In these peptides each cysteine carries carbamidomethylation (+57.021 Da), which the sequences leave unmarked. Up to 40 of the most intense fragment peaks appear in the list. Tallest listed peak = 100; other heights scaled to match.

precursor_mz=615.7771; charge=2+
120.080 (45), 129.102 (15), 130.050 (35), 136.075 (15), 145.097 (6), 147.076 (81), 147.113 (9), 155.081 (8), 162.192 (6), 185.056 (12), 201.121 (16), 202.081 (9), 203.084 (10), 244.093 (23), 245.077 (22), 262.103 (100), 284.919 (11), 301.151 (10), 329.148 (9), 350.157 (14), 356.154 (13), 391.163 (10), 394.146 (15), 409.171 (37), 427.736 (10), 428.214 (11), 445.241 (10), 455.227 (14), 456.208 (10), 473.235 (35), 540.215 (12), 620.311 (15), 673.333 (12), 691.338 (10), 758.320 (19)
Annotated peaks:
- immonium F, 120.080
- y1-NH3, 130.050
- a2, 145.097
- y1, 147.076
- b2-H2O, 155.081
- int. SN, 202.081
- int. AM, 203.084
- y2-H2O, 244.093
- y2-NH3, 245.077
- y2, 262.103
- int. SNV, 301.151
- b4-H2O, 356.154
- y3-H2O, 391.163
- y3, 409.171
- a5, 445.241
- b5-H2O, 455.227
- b5-NH3, 456.208
- b5, 473.235
- y4, 540.215
- b6, 620.311
- b7-H2O, 673.333
- b7, 691.338
- y6, 758.320
Call: ATSNVFAMFDQ
Certainty: 99%
Could also be: n/a
Mods: none
Chemical formula: C54H79N13O18S
Theoretical neutral mass: 1229.5387 Da
Precursor error: +0.8 ppm
Share of listed intensity explained: 79%
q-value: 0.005
Residues whose order the peaks leave open: A1-V5

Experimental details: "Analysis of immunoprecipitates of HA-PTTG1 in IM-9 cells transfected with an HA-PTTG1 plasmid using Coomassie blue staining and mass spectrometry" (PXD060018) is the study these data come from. The sample is from Homo sapiens. Recorded for this sample: strain: IM-9; material: cells; genotype: overexpression of HA-PTTG1; treatment: anti-HA immunoprecipitation (bait HA-PTTG1); extract: anti-HA agarose immunoprecipitate, SDS-PAGE gel bands. The enzyme used for digestion was trypsin. Note that the data were acquired on LTQ Orbitrap with HCD fragmentation.